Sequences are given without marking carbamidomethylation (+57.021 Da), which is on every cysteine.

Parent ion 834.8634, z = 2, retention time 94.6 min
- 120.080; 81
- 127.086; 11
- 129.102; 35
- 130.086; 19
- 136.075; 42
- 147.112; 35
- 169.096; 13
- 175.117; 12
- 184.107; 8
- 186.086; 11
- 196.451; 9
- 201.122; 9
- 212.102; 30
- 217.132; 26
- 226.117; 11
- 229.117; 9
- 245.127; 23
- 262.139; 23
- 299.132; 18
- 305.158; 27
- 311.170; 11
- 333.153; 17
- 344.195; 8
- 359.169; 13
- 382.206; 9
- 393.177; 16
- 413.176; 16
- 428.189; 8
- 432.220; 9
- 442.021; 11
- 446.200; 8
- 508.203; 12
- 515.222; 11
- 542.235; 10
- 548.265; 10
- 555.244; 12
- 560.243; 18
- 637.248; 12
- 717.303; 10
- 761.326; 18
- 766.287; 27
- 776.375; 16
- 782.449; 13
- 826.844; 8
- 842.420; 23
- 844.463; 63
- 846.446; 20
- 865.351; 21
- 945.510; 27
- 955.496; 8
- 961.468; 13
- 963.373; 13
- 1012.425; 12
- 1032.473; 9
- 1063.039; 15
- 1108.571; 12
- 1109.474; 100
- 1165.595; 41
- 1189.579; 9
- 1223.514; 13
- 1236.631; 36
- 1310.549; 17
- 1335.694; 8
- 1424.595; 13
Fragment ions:
- y1+, 147.112
- y2+, 262.139
- y3+, 393.177
- y4+, 508.203
- y5+, 637.248
- y6+, 766.287
- y7+, 865.351
- y8+, 1012.425
- y9+, 1109.474
- y9++, 555.244
- y10+, 1223.514
- y11+, 1310.549
- y12+, 1424.595
- y13++, 761.326
- b2+, 245.127
- b3+, 359.169
- b4+, 446.200
- b5+, 560.243
- b9+, 1032.473
- y1-H2O+, 129.102
- y1-NH3+, 130.086
- b4-H2O+, 428.189
- b5-H2O+, 542.235
- a2+, 217.132
- PN-CO internal, 184.107
- VE-CO internal, 201.122
- PN internal, 212.102
- VE internal, 229.117
- PNS internal, 299.132
- PFV internal, 344.195
- PNSN internal, 413.176
- PFVEED internal, 717.303
- imm(F), 120.080
Proposed peptide: FPNSNPFVEEDMDK, confident
PTMs: none
Monoisotopic mass: 1667.7137 Da
Share of listed intensity explained: 56%
Source protein: Eukaryotic translation initiation factor 3 subunit D (EIF3D, A0A671Z0K2)
Position in protein: 338-351
Stretches of unproven order: none

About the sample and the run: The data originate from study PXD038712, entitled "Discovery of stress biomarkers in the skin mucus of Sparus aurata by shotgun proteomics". Sample organism: Sparus aurata. The sample: material: skin mucus; treatment: repeated net-handling. Protein cleavage by trypsin. MS used: Q Exactive.